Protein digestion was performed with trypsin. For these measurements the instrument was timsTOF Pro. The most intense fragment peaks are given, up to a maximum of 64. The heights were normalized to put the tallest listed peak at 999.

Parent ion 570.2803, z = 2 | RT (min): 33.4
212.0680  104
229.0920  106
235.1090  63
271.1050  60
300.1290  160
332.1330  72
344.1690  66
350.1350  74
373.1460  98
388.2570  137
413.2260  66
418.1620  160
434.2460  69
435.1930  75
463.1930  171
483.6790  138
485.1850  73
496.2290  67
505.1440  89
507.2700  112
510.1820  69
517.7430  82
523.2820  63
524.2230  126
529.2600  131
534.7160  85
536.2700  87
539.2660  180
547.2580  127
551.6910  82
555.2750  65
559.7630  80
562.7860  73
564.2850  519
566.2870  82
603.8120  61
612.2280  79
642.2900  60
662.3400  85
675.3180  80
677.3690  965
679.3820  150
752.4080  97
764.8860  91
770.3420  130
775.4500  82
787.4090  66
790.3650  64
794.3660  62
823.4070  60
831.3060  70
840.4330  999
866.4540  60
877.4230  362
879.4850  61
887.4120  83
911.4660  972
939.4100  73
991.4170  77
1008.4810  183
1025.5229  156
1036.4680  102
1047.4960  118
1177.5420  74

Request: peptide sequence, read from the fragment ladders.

The uncharged mass of the precursor at m/z 570.2803 (2+) is 1138.546 Da.

y ladder from the C-terminus, baseline water + proton = 19.018:
y(n) 507.2700: +488.2522 = unidentified residues
y(n) 564.2850: +57.0150 = G
y(n) 677.3690: +113.0840 = L/I
y(n) 840.4330: +163.0640 = Y
y(n) 911.4660: +71.0330 = A
y(n) 1025.5229: +114.0569 = N
Delta (MH+ - last y): 114.03 = G with the terminal +57.02

In the b series, reading runs from the N-terminus and begins at a proton (1.007):
b2 229.0920: +228.0847 = possibly M + P, or N + N
b3 300.1290: +71.0370 = A
b4 463.1930: +163.0640 = Y

These steps get as far as [Carbamidomethyl]-GNAYLG<gap 488.2522>, leaving the gaps open. L is written for L/I.

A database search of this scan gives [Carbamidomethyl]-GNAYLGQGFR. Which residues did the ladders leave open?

- QGFR: calculated 488.250, observed 488.2522
The peptide's calculated mass is 1138.552 Da.

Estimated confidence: fairly confident
Ions assigned: 840.4330 y7 | 911.4660 y8 | 677.3690 y6 | 564.2850 y5 | 1008.4810 y9-NH3 | 463.1930 b4 | 300.1290 b3 | 1025.5229 y9 | 547.2580 y5-NH3 | 507.2700 y4 | 229.0920 b2 | 212.0680 b2-NH3 | 235.1090 int. AY | 823.4070 y7-NH3